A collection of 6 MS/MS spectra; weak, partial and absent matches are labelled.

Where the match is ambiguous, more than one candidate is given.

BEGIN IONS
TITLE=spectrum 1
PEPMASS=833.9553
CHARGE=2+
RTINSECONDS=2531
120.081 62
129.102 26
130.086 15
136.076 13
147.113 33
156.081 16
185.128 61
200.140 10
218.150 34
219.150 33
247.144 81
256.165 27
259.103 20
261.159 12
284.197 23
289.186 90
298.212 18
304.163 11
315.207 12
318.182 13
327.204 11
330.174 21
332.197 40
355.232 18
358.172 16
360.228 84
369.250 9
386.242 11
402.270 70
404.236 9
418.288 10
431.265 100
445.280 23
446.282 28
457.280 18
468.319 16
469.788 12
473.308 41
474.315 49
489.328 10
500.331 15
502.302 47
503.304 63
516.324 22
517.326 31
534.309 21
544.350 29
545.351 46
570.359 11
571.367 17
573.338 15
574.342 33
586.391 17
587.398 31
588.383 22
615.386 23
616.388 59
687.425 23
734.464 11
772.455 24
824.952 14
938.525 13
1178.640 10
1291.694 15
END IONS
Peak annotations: 185.128 is y1 | 772.455 is y6 | 534.309 is y8 2+ | 259.103 is b4 | 358.172 is b5 | 824.952 is prec-H2O 2+ | 136.076 is Y immonium | 469.788 is y7 2+ | 1178.640 is y9-H2O
Candidate peptides:
* SGGGVLEER[+10.0083]PLTLYR[+10.0083] - fairly confident
Backbone bonds with an ion: 6 of 14

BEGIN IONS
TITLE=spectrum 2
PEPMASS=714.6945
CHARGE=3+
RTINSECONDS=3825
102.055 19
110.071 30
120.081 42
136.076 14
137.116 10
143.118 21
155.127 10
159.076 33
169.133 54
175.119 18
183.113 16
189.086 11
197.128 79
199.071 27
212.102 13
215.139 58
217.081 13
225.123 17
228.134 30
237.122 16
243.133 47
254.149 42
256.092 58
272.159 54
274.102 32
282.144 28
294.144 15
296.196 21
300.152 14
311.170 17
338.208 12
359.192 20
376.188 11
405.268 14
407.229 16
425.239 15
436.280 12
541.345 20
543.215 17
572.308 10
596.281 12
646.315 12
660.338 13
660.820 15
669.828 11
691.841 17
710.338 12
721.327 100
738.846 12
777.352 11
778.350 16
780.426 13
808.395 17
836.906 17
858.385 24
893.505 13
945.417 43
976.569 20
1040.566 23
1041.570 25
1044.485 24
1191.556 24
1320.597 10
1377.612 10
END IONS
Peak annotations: 721.327 is y6 | 215.139 is a2 | 243.133 is b2 | 945.417 is y8 | 120.081 is F immonium | 110.071 is H immonium | 1191.556 is y10 | 858.385 is y7 | 1044.485 is y9 | 296.196 is internal PVV | 102.055 is a1 | 175.119 is y1 | 225.123 is b2-H2O | 311.170 is internal NPV | 836.906 is y14 2+ | 738.846 is y12 2+ | 596.281 is y10 2+ | 338.208 is b3-H2O | 1377.612 is y11
Candidate peptides:
* ELLNPVVE[+57.0215]FVSHPSTTC[+57.0215]R - leaning

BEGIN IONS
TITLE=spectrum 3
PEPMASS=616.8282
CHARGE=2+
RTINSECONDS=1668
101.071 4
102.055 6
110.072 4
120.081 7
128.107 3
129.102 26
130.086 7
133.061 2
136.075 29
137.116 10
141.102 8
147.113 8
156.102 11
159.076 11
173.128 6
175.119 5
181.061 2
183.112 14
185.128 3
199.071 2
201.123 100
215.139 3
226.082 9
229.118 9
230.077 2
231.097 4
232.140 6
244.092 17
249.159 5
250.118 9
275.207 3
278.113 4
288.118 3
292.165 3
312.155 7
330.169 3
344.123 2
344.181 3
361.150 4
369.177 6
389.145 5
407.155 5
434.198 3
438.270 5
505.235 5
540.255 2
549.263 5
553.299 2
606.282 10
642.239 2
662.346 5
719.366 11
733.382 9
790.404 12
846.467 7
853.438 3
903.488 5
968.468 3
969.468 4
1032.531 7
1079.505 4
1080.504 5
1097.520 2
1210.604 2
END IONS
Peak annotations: 201.123 is b2 | 183.112 is b2-H2O | 790.404 is y7 | 719.366 is y6 | 606.282 is y5 | 312.155 is b3-H2O | 1032.531 is y9 | 173.128 is a2 | 102.055 is E immonium | 505.235 is y4 | 903.488 is y8 | 175.119 is y1 | 344.181 is internal TEL | 434.198 is y3 | 330.169 is b3
Candidate peptides:
* VTELALTASD[+57.0215]R - leaning

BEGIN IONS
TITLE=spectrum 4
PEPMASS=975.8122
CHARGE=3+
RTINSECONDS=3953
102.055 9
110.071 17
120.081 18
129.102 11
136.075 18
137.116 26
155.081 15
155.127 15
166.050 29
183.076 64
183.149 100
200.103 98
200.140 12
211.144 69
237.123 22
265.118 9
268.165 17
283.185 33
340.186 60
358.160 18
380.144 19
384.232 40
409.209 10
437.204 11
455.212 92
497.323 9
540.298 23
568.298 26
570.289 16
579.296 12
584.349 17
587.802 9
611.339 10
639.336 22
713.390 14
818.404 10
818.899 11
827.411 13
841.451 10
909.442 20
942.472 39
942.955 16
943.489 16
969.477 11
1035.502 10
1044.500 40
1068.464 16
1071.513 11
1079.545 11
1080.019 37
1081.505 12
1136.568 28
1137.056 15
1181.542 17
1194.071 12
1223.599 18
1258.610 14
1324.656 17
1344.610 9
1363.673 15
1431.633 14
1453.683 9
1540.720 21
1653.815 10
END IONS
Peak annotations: 183.149 is internal PL-CO | 200.103 is b2 | 455.212 is internal PLED | 211.144 is internal PL | 183.076 is b2-NH3 | 340.186 is internal PLE | 1044.500 is y20 2+ | 384.232 is y4 | 1080.019 is y21 2+ | 283.185 is y3 | 1136.568 is y11 | 568.298 is internal PLEDL | 137.116 is y1-H2O | 639.336 is internal PLEDLA | 1540.720 is y15 | 909.442 is y26 3+ | 120.081 is F immonium | 358.160 is internal LED | 1223.599 is y12 | 1324.656 is y13 | 110.071 is H immonium | 584.349 is y6 | 1363.673 is y26 2+ | 155.127 is y1 | 1258.610 is y24 2+ | 713.390 is y7 | 827.411 is y16 2+ | 1194.071 is y23 2+ | 1079.545 is y10 | 818.899 is y16-NH3 2+ | 1071.513 is y21-NH3 2+ | 841.451 is y8 | 1035.502 is y20-H2O 2+ | 1653.815 is y16 | 818.404 is y16-H2O 2+ | 497.323 is y5 | 102.055 is E immonium | 1453.683 is y14
Candidate peptides:
* AQPLEDLAGFTELSETSGHTQESLTAGK[+8.0142] - confident
Backbone bonds with an ion: 19 of 27

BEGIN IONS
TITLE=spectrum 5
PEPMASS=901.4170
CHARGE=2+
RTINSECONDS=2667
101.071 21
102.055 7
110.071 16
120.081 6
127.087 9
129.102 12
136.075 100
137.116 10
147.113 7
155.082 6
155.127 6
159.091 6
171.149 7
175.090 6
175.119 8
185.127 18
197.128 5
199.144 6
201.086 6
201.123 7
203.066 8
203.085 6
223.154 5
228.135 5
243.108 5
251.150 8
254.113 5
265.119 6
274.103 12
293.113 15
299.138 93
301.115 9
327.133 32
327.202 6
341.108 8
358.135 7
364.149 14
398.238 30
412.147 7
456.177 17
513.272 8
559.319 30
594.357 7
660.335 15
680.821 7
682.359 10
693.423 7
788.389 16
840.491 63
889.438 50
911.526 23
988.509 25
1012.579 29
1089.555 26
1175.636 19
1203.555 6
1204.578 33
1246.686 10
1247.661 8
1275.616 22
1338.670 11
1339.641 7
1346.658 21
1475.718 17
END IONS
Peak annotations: 136.075 is Y immonium | 299.138 is a2 | 889.438 is y7 | 1204.578 is y10 | 327.133 is b2 | 398.238 is y3 | 1089.555 is y9 | 988.509 is y8 | 1275.616 is y11 | 101.071 is Q immonium | 1346.658 is y12 | 185.127 is y1 | 456.177 is b3 | 1475.718 is y13 | 788.389 is y6 | 660.335 is y5 | 293.113 is internal YE | 364.149 is internal YEA | 513.272 is y4 | 201.123 is internal TV | 102.055 is E immonium | 120.081 is F immonium | 265.119 is internal YE-CO | 201.086 is internal EA
Candidate peptides:
* YYEAADTVTQFDNVR[+10.0083] - confident
Backbone bonds with an ion: 12 of 14

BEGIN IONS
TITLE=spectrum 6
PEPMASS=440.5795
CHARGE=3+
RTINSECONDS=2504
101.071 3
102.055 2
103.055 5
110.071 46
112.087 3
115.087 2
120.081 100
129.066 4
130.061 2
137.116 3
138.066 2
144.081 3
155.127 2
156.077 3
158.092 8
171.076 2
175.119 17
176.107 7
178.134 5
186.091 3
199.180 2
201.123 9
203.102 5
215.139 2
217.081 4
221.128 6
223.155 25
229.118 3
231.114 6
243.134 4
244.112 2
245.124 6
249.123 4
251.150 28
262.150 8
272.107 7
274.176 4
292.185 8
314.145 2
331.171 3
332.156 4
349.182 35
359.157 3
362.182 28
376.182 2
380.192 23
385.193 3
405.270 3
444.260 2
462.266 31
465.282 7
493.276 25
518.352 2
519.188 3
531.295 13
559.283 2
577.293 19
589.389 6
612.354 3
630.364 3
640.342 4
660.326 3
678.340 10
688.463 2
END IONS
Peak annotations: 110.071 is H immonium | 292.185 is y2 | 589.389 is y5 | 203.102 is a2 | 274.176 is y2-H2O | 101.071 is Q immonium | 519.188 is b4 | 359.157 is b3 | 405.270 is y3 | 137.116 is y1-H2O | 102.055 is E immonium | 518.352 is y4 | 688.463 is y6 | 155.127 is y1
Candidate peptides:
* TEQC[+57.0215]LVALLHK[+8.0142] - fairly confident
Backbone bonds with an ion: 8 of 10

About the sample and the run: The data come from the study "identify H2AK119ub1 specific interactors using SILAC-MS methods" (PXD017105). Species of origin: Homo sapiens. Conditions of this sample: strain: HEK293T; material: nuclear extract pull-down; extract: mononucleosome pull-down, in-gel digest; bait: H2AK119ub1 mononucleosome and unmodified H2A mononucleosome mixed. Proteolytic enzyme: trypsin. MS/MS on Q Exactive, fragmentation by HCD.